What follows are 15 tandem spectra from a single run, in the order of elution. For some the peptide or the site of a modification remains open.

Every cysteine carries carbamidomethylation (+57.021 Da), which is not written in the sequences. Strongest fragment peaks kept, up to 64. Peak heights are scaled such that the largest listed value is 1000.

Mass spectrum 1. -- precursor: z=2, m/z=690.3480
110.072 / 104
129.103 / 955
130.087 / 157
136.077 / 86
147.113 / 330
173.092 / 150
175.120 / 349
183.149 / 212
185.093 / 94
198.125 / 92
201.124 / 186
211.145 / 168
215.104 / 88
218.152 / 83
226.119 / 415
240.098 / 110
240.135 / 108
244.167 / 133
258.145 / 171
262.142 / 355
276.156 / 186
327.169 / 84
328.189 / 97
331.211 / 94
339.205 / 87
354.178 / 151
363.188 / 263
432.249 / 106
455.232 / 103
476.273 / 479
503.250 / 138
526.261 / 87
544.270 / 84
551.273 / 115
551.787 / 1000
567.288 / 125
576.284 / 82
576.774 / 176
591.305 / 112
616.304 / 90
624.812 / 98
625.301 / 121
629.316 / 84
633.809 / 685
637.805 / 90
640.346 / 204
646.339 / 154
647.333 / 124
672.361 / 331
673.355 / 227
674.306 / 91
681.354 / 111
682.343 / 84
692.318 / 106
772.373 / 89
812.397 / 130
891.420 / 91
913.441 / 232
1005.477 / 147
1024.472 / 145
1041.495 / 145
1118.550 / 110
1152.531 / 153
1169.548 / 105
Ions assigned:
mz,ion
262.14,y2 +KD
432.25,y4 +GI
640.35,y6 +HA
812.40,y8 +GD
913.44,y9 +T
1041.50,y10 +Q
1169.55,y11 +Q
633.81,y12++ +P
211.15,b2 +LP
339.21,b3 +Q
1005.48,b10
503.25,b10++
1118.55,b11 +I
1024.47,y10-NH3
1152.53,y11-NH3
576.28,y11-H2O++
576.77,y11-NH3++
624.81,y12-H2O++
625.30,y12-NH3++
551.27,b5-NH3
183.15,a2
681.35,precursor-H2O++
354.18,PQQ internal
110.07,imm H
Candidates, best first:
1. LPQQTGDHAGIKD 0.99
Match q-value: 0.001
Termini: one end was not made by the enzyme

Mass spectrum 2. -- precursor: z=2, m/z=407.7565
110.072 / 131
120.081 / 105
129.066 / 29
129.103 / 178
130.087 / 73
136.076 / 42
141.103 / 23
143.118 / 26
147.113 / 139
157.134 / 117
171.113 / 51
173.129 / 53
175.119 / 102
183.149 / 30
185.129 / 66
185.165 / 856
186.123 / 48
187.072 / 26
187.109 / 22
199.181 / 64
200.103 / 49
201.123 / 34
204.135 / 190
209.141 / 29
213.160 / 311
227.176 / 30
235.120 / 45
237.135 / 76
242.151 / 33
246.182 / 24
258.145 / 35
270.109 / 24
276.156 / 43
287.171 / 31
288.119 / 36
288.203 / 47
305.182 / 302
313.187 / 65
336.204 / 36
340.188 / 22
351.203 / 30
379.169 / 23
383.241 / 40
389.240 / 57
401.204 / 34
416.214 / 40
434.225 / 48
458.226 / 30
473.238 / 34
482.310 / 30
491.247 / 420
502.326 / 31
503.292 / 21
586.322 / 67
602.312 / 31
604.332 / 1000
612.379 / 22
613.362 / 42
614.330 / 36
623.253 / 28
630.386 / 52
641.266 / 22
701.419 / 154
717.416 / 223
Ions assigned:
mz,ion
147.11,y1 +K
276.16,y2 +E
389.24,y3 +I
502.33,y4 +L
630.39,y5 +Q
701.42,y6 +A
185.13,b2 +IA
313.19,b3 +Q
129.10,y1-H2O
130.09,y1-NH3
258.15,y2-H2O
612.38,y5-H2O
613.36,y5-NH3
157.13,a2
Candidates, best first:
1. IAQLIEK 0.90
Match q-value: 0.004
Termini: one end was not made by the enzyme

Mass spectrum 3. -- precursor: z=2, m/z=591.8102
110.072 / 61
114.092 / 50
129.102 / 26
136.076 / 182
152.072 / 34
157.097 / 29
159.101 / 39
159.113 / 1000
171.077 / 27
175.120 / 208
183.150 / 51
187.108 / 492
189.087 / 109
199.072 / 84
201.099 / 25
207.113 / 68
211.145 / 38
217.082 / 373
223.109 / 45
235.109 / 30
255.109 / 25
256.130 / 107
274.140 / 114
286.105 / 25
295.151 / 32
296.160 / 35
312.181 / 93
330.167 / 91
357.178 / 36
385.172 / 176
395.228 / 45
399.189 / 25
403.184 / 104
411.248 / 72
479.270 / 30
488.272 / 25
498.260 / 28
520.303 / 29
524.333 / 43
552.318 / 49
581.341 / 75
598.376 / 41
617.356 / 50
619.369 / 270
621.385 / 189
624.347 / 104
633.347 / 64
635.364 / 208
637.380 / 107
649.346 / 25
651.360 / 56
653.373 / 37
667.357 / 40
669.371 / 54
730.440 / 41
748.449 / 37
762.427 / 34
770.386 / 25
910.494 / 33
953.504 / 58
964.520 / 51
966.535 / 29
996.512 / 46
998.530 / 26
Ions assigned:
mz,ion
175.12,y1 +R
312.18,y2 +H
667.36,y5 +IP[Oxidation]E
966.54,y8 +VSI
217.08,b2 +DT
403.18,b4 +VS
295.15,y2-NH3
649.35,y5-H2O
762.43,y6-H2O
199.07,b2-H2O
385.17,b4-H2O
498.26,b5-H2O
189.09,a2
110.07,imm H
Candidates, best first:
1. DTVSIIP[Oxidation]EHR 0.65

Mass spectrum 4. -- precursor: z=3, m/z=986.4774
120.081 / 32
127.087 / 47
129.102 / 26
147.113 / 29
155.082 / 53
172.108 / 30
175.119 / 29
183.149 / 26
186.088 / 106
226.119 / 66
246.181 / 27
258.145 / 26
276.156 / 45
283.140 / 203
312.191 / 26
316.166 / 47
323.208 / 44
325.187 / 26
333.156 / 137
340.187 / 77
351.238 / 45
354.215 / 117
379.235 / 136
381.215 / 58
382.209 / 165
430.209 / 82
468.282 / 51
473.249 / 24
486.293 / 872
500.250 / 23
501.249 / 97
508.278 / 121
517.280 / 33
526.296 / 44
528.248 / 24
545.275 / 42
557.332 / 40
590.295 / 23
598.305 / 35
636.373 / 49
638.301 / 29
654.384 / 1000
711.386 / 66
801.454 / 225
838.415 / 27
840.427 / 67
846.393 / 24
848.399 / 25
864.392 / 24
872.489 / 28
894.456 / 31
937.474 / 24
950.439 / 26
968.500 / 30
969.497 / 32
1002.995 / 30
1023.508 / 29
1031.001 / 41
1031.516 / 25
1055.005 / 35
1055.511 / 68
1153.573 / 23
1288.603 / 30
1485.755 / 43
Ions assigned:
mz,ion
147.11,y1 +K
246.18,y2 +V
638.30,y5 +TCM
838.42,y7 +SI
937.47,y8 +V
155.08,b2 +GP
283.14,b3 +Q
382.21,b4 +V
545.28,b5 +Y
864.39,b8 +TM[Oxidation]A
129.10,y1-H2O
528.25,b5-NH3
127.09,a2
354.22,a4
517.28,a5
Candidates, best first:
1. GPQVYTM[Oxidation]APPKEEMTQSQVSITCMVK as its M+1 isotope 0.30
2. GPQVYTMAPPKEEM[Oxidation]TQSQ[Deamidated]VSITCMVK 0.20
3. GPQVYTM[Oxidation]APPKEEMTQSQ[Deamidated]VSITCMVK 0.20
4. GPQVYTMAP[Oxidation]PKEEMTQSQ[Deamidated]VSITCMVK 0.10

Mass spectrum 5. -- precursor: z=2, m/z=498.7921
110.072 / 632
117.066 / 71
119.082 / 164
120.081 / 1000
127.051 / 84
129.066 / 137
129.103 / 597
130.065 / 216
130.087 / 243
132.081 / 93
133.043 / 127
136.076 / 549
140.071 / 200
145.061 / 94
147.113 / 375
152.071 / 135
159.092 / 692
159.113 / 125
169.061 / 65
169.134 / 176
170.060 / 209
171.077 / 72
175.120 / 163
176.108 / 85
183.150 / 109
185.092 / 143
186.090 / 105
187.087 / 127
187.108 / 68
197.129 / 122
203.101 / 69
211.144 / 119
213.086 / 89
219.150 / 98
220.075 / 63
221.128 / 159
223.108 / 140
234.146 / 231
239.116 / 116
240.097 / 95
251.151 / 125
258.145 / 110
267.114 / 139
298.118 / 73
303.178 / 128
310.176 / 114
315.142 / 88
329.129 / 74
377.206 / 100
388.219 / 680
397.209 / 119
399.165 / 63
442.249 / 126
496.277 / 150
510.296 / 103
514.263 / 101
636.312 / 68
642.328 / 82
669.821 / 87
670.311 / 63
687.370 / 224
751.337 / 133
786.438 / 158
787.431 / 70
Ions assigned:
mz,ion
147.11,y1 +K
388.22,y4 +P[Oxidation]GA
687.37,y7 +ALD
786.44,y8 +V
442.25,y9++ +P
211.14,b2 +LP
129.10,y1-H2O
130.09,y1-NH3
258.15,y3-NH3
183.15,a2
Candidates, best first:
1. LPVALDP[Oxidation]GAK 0.65

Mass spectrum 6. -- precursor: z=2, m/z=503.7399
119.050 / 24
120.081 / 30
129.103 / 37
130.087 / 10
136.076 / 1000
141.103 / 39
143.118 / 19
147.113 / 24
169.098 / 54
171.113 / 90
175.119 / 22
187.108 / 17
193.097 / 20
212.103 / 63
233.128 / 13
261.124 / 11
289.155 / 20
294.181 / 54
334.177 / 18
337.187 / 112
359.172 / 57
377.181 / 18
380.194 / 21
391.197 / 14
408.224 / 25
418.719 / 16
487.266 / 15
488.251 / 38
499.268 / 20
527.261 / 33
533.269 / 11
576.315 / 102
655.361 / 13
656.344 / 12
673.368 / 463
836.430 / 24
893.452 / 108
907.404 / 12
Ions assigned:
mz,ion
175.12,y1 +R
907.40,y6
187.11,b2 +VS
169.10,b2-H2O
Candidates, best first:
1. VSQW[Oxidation]WER 0.15
2. VSQWW[Oxidation]ER 0.15
Same sequence; the site is what is uncertain.

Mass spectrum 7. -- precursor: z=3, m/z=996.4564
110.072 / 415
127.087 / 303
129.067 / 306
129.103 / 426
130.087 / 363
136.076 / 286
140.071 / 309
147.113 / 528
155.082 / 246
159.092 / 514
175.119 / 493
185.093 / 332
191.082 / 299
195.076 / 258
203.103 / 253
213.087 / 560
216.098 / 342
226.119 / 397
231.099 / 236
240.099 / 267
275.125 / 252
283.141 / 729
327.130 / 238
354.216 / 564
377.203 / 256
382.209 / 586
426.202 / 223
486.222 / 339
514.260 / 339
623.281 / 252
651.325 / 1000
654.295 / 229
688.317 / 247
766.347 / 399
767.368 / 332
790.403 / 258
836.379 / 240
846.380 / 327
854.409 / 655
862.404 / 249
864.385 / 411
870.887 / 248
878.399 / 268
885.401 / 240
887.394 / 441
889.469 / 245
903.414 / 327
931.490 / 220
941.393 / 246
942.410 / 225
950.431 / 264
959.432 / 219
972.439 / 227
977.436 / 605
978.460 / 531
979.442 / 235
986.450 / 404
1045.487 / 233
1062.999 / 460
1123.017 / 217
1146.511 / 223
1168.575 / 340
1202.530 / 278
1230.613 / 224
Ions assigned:
mz,ion
175.12,y1 +R
941.39,b8
195.08,b2-NH3
136.08,imm Y
Candidates, best first:
1. NPPPQDYESDDDSYEVLDLTEYARR 0.20
2. QQGHFNSM[Dioxidation]VALAYSPDGQYIVTGGDDGK 0.10
More than one peptide fits the precursor and some of the fragments.

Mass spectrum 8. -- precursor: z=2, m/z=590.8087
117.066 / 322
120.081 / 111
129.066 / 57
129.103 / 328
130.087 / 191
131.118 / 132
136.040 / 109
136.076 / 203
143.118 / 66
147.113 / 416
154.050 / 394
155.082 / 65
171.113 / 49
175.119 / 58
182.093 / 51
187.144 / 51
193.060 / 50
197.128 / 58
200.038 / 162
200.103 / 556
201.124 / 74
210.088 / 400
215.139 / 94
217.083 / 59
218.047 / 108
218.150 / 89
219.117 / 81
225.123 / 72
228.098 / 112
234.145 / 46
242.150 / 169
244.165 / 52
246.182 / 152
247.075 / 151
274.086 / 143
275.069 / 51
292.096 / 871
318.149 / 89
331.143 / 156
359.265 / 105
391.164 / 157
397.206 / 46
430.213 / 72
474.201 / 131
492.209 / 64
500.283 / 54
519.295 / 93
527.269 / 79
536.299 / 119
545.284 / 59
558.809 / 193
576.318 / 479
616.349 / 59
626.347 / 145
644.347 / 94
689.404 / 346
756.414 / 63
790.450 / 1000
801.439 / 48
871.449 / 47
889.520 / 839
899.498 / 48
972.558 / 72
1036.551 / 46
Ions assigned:
mz,ion
147.11,y1 +K
246.18,y2 +V
359.27,y3 +L
519.30,y4 +C
576.32,y5 +G
689.40,y6 +L
790.45,y7 +T
391.16,b4
492.21,b5 +T
129.10,y1-H2O
130.09,y1-NH3
155.08,b2-H2O
474.20,b5-H2O
331.14,LGC internal
430.21,GCLV internal
Candidates, best first:
1. TASMTLGCLVK 0.99
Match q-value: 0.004
Termini: one end was not made by the enzyme

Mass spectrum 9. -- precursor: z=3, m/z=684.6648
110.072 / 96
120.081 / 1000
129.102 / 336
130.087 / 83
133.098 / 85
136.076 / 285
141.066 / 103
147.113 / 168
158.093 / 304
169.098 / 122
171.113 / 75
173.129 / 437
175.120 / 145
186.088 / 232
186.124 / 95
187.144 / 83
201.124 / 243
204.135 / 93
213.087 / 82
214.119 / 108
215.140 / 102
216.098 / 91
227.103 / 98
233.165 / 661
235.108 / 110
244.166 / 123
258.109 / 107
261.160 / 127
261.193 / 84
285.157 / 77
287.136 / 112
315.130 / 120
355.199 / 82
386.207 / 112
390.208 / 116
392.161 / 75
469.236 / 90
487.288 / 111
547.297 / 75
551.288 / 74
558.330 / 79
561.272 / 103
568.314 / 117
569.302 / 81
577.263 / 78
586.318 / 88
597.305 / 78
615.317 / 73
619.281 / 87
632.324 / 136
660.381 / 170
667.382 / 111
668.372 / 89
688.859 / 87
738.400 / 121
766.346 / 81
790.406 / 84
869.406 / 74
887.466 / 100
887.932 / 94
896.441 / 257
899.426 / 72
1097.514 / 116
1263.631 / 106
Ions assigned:
mz,ion
147.11,y1 +K
204.14,y2 +G
577.26,y5 +PEM[Oxidation]
186.09,b2 +NA
315.13,b3 +E
129.10,y1-H2O
130.09,y1-NH3
186.12,y2-H2O
158.09,a2
287.14,a3
136.08,imm Y
Candidates, best first:
1. NAENAIEALKEYEPEM[Oxidation]GK 0.25
2. NAENAIEALKEYEP[Oxidation]EMGK 0.15
Same sequence; the site is what is uncertain.

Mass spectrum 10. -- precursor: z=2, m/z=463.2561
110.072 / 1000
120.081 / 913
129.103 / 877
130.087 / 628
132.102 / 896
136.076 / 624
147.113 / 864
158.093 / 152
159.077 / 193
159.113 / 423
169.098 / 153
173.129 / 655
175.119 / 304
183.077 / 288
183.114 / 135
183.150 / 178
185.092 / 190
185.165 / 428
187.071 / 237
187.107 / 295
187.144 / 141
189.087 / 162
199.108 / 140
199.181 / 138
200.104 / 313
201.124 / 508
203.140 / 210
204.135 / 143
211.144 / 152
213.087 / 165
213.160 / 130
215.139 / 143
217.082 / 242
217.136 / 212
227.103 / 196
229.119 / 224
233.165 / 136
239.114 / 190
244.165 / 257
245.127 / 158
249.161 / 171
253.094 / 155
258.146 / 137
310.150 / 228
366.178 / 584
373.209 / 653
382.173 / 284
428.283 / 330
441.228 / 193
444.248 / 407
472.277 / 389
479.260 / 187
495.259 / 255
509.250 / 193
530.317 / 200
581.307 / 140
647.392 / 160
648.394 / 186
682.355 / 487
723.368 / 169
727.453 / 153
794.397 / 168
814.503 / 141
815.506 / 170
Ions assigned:
mz,ion
132.10,y1 +L
203.14,y2 +A
229.12,b2 +ID
382.17,b3 +H[Oxidation]
495.26,b4 +I
723.37,b6 +LD
201.12,a2
110.07,imm H
Candidates, best first:
1. IDH[Oxidation]ILDAL 0.55

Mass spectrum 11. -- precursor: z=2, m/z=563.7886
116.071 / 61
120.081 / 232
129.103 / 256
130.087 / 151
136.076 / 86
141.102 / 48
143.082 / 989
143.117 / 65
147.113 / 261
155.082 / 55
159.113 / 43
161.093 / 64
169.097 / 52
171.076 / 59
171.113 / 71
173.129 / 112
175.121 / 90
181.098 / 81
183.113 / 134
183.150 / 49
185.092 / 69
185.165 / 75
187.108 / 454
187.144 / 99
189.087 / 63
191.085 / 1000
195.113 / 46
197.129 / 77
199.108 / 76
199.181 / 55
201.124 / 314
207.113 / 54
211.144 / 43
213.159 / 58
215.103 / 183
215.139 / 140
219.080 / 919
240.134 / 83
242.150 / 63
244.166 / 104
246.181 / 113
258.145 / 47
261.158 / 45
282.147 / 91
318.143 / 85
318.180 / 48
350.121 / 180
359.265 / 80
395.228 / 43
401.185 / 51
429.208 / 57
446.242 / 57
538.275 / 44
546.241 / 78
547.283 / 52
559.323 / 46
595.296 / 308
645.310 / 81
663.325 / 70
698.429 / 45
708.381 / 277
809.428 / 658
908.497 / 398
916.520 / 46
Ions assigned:
mz,ion
147.11,y1 +K
244.17,y2 +P
446.24,y3 +W[Oxidation]
708.38,y5 +YV
908.50,y7 +LS
219.08,b2 +AM[Oxidation]
129.10,y1-H2O
130.09,y1-NH3
155.08,b2-CH4SO
401.19,b4-H2O
663.33,b6-H2O
191.09,a2
136.08,imm Y
Candidates, best first:
1. AM[Oxidation]LSYVW[Oxidation]PK 0.45
2. AM[Oxidation]LSYVWP[Oxidation]K 0.15
Same sequence; the site is what is uncertain.

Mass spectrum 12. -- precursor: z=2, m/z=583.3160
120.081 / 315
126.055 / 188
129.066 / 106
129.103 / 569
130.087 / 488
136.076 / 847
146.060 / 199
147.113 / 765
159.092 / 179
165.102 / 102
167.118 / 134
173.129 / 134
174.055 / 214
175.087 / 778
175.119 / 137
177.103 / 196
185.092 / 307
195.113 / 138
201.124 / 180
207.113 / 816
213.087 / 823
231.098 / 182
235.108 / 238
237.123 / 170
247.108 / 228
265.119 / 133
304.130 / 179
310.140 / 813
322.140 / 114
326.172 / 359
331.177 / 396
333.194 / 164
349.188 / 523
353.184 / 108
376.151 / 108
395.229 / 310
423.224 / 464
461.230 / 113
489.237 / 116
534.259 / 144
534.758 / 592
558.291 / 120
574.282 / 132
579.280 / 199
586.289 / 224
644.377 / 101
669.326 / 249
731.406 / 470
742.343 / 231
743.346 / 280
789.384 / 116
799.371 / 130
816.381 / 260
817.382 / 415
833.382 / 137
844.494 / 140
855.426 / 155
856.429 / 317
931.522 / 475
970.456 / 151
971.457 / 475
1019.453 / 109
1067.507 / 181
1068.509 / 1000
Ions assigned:
mz,ion
175.12,y1 +R
644.38,y5
731.41,y6 +S
844.49,y7 +L
931.52,y8 +S
235.11,b2 +SF
322.14,b3 +S
304.13,b3-H2O
207.11,a2
120.08,imm F
Candidates, best first:
1. SFSLSQEVLR 0.90
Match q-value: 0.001
Termini: one end was not made by the enzyme

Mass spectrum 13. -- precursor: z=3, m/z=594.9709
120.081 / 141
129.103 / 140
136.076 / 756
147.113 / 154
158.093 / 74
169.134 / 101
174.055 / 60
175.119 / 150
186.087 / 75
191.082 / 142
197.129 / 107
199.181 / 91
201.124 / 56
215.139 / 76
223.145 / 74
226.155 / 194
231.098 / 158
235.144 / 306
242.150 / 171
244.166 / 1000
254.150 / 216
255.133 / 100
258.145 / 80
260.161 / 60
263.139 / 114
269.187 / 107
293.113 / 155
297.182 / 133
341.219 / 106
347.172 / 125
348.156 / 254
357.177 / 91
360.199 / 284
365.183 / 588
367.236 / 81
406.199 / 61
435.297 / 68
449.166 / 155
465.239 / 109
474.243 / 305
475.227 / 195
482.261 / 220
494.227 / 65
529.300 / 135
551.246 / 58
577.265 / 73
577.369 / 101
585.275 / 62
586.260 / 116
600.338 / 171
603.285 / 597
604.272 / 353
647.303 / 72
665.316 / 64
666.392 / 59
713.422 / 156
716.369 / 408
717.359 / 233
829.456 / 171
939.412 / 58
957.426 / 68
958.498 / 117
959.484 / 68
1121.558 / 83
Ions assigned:
mz,ion
147.11,y1 +K
244.17,y2 +P
529.30,y5 +GLD
600.34,y6 +A
713.42,y7 +I
129.10,y1-H2O
226.16,y2-H2O
242.15,IAG internal
341.22,VIAG internal
357.18,AGLD internal
120.08,imm F
136.08,imm Y
Candidates, best first:
1. FGPYYTEP[Oxidation]VIAGLDPK 0.20
2. FGP[Oxidation]YYTEPVIAGLDPK 0.20
Same sequence; the site is what is uncertain.

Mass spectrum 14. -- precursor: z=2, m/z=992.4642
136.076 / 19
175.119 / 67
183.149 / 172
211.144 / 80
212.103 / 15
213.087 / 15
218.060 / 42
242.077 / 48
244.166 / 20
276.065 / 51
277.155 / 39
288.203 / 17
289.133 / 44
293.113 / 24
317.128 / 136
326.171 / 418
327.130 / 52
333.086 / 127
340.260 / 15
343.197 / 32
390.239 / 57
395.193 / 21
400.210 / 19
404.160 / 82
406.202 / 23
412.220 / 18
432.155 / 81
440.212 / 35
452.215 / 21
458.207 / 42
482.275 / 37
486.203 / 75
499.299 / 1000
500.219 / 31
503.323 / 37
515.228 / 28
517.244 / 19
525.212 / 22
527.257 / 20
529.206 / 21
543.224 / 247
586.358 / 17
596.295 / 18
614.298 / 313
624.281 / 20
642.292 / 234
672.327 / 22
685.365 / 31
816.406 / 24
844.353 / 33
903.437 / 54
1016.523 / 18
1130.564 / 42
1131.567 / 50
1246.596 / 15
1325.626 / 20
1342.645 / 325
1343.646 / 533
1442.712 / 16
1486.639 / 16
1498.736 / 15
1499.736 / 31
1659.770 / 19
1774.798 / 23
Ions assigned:
mz,ion
175.12,y1 +R
288.20,y2 +I
499.30,y4 +PN
685.37,y6 +AD
816.41,y7 +M
903.44,y8 +S
1016.52,y9 +L
1130.56,y10 +N
1342.65,y12 +PD
1498.74,y14 +GV
211.14,b2 +PL
326.17,b3 +D
486.20,b4 +C
543.22,b5 +G
642.29,b6 +V
482.28,y4-NH3
614.30,y11-H2O++
1325.63,y12-NH3
525.21,b5-H2O
624.28,b6-H2O
183.15,a2
458.21,a4
515.23,a5
212.10,PN internal
213.09,PD internal
218.06,CG internal
276.07,DC internal
317.13,CGV internal
327.13,PDN internal
333.09,DCG internal
432.16,DCGV internal
440.21,PDNL internal
1131.57,y10 isotope
1343.65,y12 isotope
Candidates, best first:
1. PLDCGVPDNLSMADPNIR 0.99
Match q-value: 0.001
Termini: one end was not made by the enzyme

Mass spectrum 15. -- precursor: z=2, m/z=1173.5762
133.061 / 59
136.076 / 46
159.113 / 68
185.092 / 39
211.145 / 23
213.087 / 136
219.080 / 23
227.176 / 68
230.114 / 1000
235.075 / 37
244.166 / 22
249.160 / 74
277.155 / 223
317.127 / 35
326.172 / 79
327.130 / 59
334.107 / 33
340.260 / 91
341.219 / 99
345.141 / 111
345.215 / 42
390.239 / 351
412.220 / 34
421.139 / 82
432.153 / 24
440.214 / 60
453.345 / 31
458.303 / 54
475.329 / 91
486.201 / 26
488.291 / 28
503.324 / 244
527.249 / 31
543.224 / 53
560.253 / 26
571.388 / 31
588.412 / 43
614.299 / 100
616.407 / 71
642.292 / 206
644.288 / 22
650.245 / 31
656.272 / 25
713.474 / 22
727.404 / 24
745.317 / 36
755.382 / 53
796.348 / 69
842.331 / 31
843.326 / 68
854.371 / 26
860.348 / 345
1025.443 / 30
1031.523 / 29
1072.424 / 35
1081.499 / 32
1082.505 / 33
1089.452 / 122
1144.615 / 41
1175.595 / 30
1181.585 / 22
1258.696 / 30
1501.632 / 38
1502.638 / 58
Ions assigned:
mz,ion
133.06,y1 +N
230.11,y2 +P
345.14,y3 +D
650.25,y6 +SM[Oxidation]A
1089.45,y10
277.16,b2 +LY
390.24,b3 +I
503.32,b4 +L
616.41,b5 +L
213.09,y2-NH3
327.13,y3-H2O
745.32,y7-H2O
860.35,y8-NH3
1072.42,y10-NH3
249.16,a2
475.33,a4
588.41,a5
211.15,LP internal
219.08,M[Oxidation]A internal
227.18,IL internal
235.08,SM[Oxidation] internal
317.13,CGV internal
326.17,PLD internal
334.11,M[Oxidation]AD internal
340.26,ILL internal
421.14,SM[Oxidation]AD internal
432.15,DCGV internal
440.21,PDNL internal
486.20,PLDC internal
527.25,PDNLS internal
543.22,PLDCG internal
642.29,PLDCGV internal
136.08,imm Y
Candidates, best first:
1. LYILLPLDCGVPDNLSM[Oxidation]ADPN 0.99
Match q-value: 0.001
Termini: one end was not made by the enzyme

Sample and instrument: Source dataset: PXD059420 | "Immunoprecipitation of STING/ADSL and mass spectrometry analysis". The sample is from Homo sapiens. The study looks for proteins that interact with STING under hypoxia in a breast cancer cell line, using anti-Flag immunoprecipitation of Flag-STING followed by gel separation and LC-MS/MS. It also maps phosphorylation of purified ADSL by IKKβ in an in vitro kinase assay. Conditions of this sample: strain: BT-549; material: cells; genotype: Flag-STING expression; treatment: anti-Flag immunoprecipitation. enzyme=trypsin. Fragmentation by HCD; spectra measured on LTQ Orbitrap Elite.